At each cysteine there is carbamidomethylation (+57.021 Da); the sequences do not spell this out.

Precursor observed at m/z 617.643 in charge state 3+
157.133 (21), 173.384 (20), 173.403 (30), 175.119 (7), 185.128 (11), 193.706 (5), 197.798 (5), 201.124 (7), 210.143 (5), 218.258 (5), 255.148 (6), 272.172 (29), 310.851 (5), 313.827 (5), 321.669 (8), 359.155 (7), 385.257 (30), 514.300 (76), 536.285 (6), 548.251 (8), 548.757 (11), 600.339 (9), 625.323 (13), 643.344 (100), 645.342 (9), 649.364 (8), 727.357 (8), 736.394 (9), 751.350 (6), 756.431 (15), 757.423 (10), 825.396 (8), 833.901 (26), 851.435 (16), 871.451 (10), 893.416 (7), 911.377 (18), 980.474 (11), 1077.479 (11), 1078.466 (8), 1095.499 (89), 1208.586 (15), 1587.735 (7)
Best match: ALVDHLSDEDLQ(+0.98)Q(+0.98)LPR
ID confidence: firm
Also possible: none found
Modified residues: deamidation on Q12 and deamidation on Q13; Organism: Ferrimicrobium acidiphilum
Identified fragments:
175.119 y1 +R
272.172 y2 +P
385.257 y3 +L
514.300 y4 +Q(+0.98)
643.344 y5 +Q(+0.98)
756.431 y6 +L
871.451 y7 +D
833.901 y14++
185.128 b2 +AL
536.285 b5 +VDH
649.364 b6 +L
736.394 b7 +S
851.435 b8 +D
980.474 b9 +E
1095.499 b10 +D
548.251 b10++
1208.586 b11 +L
255.148 y2-NH3
825.396 y14-NH3++
1077.479 b10-H2O
157.133 a2
201.124 internal LS
548.757 b10++ iso1

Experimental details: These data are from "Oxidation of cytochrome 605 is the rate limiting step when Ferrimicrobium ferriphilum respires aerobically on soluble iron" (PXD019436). The material is from Ferrimicrobium acidiphilum DSM 19497. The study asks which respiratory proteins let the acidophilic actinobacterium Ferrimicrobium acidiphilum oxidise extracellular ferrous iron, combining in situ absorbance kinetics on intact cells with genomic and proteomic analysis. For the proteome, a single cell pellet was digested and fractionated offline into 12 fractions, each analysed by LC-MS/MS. Digestion of the proteins employed trypsin. For these measurements the instrument was Orbitrap Fusion and fragmentation was done by HCD.